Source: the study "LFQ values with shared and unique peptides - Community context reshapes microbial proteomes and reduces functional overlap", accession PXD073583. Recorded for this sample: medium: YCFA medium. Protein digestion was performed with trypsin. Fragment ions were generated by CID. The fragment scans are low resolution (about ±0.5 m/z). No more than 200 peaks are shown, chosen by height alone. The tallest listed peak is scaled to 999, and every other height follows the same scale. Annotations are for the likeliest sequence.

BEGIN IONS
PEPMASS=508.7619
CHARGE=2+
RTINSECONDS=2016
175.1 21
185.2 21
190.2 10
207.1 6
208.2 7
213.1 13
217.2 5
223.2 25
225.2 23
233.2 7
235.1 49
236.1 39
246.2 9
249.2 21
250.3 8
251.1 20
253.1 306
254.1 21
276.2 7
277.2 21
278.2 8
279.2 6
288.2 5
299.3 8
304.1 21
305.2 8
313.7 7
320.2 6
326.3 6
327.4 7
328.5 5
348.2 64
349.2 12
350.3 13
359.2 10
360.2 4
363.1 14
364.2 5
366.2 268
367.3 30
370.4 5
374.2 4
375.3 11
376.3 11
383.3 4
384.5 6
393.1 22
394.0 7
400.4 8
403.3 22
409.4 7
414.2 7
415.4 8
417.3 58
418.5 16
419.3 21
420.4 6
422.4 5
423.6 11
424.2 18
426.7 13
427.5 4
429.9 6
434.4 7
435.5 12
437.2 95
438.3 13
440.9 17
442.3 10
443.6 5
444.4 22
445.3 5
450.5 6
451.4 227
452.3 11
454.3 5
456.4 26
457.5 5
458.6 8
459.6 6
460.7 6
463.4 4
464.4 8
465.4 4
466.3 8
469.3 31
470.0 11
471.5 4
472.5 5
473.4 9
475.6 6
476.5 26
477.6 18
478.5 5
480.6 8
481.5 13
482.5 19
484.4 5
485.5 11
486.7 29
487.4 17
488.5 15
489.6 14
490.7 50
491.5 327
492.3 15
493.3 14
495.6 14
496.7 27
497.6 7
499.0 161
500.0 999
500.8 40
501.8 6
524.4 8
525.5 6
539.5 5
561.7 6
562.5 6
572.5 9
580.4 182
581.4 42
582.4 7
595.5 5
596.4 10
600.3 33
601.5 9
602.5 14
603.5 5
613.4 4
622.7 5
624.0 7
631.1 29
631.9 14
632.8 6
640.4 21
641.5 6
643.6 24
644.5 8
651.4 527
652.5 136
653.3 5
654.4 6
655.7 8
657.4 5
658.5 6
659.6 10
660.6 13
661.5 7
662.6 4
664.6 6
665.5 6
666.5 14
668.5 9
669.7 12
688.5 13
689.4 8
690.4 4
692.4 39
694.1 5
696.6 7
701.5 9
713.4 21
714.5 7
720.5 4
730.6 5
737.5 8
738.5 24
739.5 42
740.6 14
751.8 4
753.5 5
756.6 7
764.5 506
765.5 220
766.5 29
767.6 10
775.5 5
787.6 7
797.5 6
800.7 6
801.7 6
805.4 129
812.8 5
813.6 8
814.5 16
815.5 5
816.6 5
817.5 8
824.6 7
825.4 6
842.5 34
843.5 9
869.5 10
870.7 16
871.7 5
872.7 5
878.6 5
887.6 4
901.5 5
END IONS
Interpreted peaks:
mz,ion
175.1,y1
304.1,y2
417.3,y3
580.4,y4
651.4,y5
764.5,y6
451.4,y7^2
253.1,b2
366.2,b3
437.2,b4
600.3,b5
713.4,b6
842.5,b7
235.1,b2-H2O
348.2,b3-H2O
419.3,b4-H2O
225.2,a2
500.0,precursor-H2O^2
367.3,b3 isotope
418.5,y3 isotope
420.4,b4-H2O isotope
438.3,b4 isotope
581.4,y4 isotope
601.5,b5 isotope
652.5,y5 isotope
714.5,b6 isotope
765.5,y6 isotope
843.5,b7 isotope
Candidates, best first:
1) DHLAYLER: 0.99
Calculated monoisotopic mass: 1015.5087 Da
Explained intensity: 62%
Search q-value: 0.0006
Protein match: Pyruvate:ferredoxin oxidoreductase (SAMN02745229_01393, A0A1M5XY24)
Residues: 1161-1168
Organism: Butyrivibrio fibrisolvens
Order not fixed by the main ion series: none